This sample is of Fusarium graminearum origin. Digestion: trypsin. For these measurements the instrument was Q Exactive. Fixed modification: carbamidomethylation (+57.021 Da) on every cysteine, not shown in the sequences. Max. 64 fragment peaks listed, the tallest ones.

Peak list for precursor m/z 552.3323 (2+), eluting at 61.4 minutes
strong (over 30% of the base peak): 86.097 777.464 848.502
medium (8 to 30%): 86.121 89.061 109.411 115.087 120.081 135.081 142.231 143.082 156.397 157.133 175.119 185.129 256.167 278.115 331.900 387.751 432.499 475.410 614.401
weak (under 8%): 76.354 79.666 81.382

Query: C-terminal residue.
Residue: arginine (R).

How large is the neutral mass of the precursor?
Subtract 1.00728 from the m/z and multiply the result by 2: 1102.650 Da.

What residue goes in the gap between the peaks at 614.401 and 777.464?
The gap comes to 163.063. The residue that fits is tyrosine (Y), residue mass 163.063.

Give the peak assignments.
175.12 [y1 +R], 614.40 [y5], 777.46 [y6 +Y], 848.50 [y7 +A], 143.08 [b2 +AA], 256.17 [b3 +L], 115.09 [a2], 157.13 [AL-CO internal], 185.13 [AL internal], 278.12 [YN internal], 86.10 [immonium L/I]

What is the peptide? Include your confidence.
AALAYNVLLR
Posterior probability: 99%
Lower-ranked matches: none in contention

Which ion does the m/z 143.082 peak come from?
The peak at m/z 143.082 is assigned to b2, which represents the first 2 residues (AA), charge 1+.

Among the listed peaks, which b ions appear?
b2 and b3.

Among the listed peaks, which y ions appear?
y1, y5, y6 and y7.